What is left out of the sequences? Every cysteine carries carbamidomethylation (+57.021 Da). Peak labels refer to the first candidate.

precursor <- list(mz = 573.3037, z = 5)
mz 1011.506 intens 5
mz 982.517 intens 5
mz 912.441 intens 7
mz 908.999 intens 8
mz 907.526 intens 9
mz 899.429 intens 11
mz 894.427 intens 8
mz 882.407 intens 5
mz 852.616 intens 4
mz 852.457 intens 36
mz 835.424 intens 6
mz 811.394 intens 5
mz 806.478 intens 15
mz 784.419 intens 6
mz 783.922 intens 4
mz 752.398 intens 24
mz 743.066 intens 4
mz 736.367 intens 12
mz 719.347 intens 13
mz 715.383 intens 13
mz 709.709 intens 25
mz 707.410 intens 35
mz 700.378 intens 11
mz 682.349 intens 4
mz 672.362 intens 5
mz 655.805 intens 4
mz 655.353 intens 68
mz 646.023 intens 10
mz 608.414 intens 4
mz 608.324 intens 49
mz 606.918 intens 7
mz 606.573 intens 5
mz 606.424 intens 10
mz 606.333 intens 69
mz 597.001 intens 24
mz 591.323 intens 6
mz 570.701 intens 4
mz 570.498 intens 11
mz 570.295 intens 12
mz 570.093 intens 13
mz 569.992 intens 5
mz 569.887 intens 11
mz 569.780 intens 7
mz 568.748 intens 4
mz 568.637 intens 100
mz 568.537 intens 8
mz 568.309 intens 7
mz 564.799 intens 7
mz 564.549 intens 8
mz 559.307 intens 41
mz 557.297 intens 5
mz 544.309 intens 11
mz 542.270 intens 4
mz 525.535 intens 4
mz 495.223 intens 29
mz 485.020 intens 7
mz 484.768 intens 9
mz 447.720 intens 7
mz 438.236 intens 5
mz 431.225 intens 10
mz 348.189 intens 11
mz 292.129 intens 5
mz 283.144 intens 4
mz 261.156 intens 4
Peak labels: 261.16 = y2 +NK, 348.19 = y3 +S, 495.22 = y4 +M(+15.99), 736.37 = y6 +QI, 899.43 = y7 +Y, 591.32 = b5, 783.92 = b13^2, 852.46 = b14^2 +H, 568.64 = b14^3, 909.00 = b15^2 +I, 606.33 = b15^3, 982.52 = b16^2 +F, 655.35 = b16^3, 709.71 = b17^3 +Y, 752.40 = b18^3 +Q, 431.23 = y4-64, 544.31 = y5-64, 719.35 = y6-17, 882.41 = y7-17, 569.89 = precursor-17^5, 292.13 = int YQ, 570.09 = precursor-17^5+i, 570.30 = precursor-17^5+2i, 570.50 = precursor-17^5+3i, 784.42 = b13^2+i
Match: SRVTFQLKAERSYHIFYQIM(+15.99)SNK [high]
Modified residues: oxidation on M20; Formula: C129H200N36O36S; Theoretical neutral mass: 2861.4647 Da; Precursor mass error: +6.1 ppm; Matched intensity: 57%; Cleavages seen: 10 of 22

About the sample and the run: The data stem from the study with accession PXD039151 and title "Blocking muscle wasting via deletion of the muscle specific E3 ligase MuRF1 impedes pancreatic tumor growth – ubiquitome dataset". The sample is from Mus musculus. Sample details: material: tibialis anterior muscle (pooled); extract: diGly (K-ε-GG) ubiquitin remnant peptide enrichment. Proteins were cut into peptides with trypsin. Acquired on Orbitrap Fusion Lumos with HCD.